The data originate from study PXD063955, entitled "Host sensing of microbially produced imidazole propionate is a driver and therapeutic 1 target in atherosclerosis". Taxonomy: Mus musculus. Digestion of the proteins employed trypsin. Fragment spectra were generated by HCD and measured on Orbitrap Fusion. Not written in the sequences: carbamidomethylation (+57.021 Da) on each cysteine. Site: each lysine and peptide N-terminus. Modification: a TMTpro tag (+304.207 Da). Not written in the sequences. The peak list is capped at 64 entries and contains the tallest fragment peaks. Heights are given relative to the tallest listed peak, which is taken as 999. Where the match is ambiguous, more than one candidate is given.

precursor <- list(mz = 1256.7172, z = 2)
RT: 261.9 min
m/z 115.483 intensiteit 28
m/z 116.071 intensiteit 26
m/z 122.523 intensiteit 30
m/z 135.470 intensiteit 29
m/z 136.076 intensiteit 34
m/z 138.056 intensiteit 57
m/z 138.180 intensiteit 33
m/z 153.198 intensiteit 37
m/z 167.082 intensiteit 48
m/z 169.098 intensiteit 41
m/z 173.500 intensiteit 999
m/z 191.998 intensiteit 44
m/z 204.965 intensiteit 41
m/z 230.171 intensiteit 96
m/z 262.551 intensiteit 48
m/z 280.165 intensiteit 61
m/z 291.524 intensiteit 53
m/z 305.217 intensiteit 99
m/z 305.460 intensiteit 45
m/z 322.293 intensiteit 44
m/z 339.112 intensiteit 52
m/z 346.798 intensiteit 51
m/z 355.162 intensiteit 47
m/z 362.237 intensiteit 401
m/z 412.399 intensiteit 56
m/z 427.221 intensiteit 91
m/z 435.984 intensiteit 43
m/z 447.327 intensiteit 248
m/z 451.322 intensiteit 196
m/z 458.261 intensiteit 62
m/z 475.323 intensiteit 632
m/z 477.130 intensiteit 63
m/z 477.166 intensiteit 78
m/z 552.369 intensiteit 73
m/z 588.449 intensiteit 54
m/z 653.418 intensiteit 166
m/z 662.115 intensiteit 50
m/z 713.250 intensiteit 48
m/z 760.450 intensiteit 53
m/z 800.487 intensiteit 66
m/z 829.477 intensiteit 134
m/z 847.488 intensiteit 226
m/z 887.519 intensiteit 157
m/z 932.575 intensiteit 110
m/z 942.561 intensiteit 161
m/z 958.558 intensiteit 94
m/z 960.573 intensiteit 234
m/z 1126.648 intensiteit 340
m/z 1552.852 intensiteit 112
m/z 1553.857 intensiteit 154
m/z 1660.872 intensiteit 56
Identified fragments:
451.322,y1
552.369,y2
653.418,y3
800.487,y4
887.519,y5
958.558,y6
1126.648,y8
1552.852,y12
362.237,b1
475.323,b2
760.450,b5
847.488,b6
960.573,b7
829.477,b6-H2O
942.561,b7-H2O
447.327,a2
932.575,a7
169.098,int. PA
427.221,int. PSLE
305.217,intact tag
1553.857,y12 M+1
Peptide call: GIPSTSIPSLEPAASFTTK (firm, 99%)
Formula: C101[13C]14H188N22[15N]4O35
Monoisotopic mass: 2511.4082 Da
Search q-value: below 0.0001
Source protein: Phosphatase and actin regulator 4 (Phactr4, Q501J7)
Residues: 293-311
Order not shown by the fragments: P3-T5, P8-E11, P12-A13